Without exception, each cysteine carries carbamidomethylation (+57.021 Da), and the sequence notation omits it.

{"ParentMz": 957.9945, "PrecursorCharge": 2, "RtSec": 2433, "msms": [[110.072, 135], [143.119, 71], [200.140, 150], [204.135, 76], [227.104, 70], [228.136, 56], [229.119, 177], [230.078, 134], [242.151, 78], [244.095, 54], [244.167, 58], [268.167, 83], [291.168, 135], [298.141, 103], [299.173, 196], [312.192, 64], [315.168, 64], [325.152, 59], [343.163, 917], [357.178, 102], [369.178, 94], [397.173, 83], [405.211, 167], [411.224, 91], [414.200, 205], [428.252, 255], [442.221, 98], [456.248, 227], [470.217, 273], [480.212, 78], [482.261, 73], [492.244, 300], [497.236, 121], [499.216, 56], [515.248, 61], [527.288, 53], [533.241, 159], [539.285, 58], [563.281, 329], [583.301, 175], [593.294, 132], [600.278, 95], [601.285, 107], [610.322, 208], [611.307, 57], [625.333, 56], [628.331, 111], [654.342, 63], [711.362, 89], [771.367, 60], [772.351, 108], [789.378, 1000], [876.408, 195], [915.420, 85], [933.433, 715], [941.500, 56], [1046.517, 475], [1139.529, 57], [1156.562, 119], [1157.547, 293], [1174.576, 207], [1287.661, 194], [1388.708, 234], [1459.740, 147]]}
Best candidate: IDNIATLQLGSPEASNSGK (99%)
Calculated monoisotopic mass: 1913.9694 Da
Precursor mass error: +2.6 ppm
Protein's organism: Homo sapiens
Residues whose order the peaks leave open: I1-D2, P12-E13, G18-K19
Fragment assignments: 200.140 int. NI-CO, 204.135 y2, 227.104 int. PE, 228.136 int. NI, 229.119 b2, 230.078 int. DN, 242.151 int. LQ, 291.168 y3, 298.141 int. PEA, 299.173 int. NIA, 315.168 a3, 325.152 b3-H2O, 343.163 b3, 405.211 y4, 414.200 int. DNIA, 428.252 a4, 456.248 b4, 492.244 y5, 499.216 int. PEASN, 515.248 y11-NH3²⁺, 527.288 b5, 563.281 y6, 610.322 b6-H2O, 611.307 b6-NH3, 628.331 b6, 771.367 y8-H2O, 772.351 y8-NH3, 789.378 y8, 876.408 y9, 915.420 y10-H2O, 933.433 y10, 1046.517 y11, 1156.562 y12-H2O, 1157.547 y12-NH3, 1174.576 y12, 1287.661 y13, 1388.708 y14, 1459.740 y15

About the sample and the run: The sample under study is from Homo sapiens. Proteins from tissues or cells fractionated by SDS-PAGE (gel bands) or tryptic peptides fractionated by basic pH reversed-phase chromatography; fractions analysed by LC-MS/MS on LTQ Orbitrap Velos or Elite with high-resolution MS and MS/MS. Sample conditions: clinical group: histologically normal; time: adult; material: heart; extract: basic reversed-phase peptide fractionation; method: basic reversed-phase fractionation, LTQ Orbitrap Velos; fraction: 26. Fragmentation by HCD.